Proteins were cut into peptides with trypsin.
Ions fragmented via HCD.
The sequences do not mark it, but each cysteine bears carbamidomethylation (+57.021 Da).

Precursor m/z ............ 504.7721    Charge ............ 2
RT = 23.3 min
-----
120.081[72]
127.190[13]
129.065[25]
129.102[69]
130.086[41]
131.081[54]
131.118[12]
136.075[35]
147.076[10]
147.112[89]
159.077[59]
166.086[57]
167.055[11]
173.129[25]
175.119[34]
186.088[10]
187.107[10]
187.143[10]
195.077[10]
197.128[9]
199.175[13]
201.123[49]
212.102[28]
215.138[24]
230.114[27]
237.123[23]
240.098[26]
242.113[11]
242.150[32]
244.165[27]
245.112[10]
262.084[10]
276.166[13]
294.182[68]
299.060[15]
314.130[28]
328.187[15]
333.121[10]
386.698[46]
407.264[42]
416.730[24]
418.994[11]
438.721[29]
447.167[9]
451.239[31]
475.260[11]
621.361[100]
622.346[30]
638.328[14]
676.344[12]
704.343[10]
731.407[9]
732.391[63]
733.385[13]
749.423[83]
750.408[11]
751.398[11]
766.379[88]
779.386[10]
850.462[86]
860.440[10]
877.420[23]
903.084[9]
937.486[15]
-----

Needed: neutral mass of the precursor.
Multiplying (m/z − 1.00728) by 2 gives a neutral mass of 1007.530 Da.

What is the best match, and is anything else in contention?
ASTQDVLFK - very strong, 99%

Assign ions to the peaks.
120.081	Imm-F
129.102	y1-H2O
130.086	y1-NH3
131.081	a2
147.112	y1
159.077	b2
212.102	int TQ-H2O
230.114	int TQ
242.113	b3-H2O
294.182	y2
328.187	int DVL
407.264	y3
416.730	y7-H2O(2+)
621.361	y5
731.407	y6-H2O
732.391	y6-NH3
749.423	y6
850.462	y7
937.486	y8

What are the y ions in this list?
y1, y2, y3, y5, y6, y7 and y8.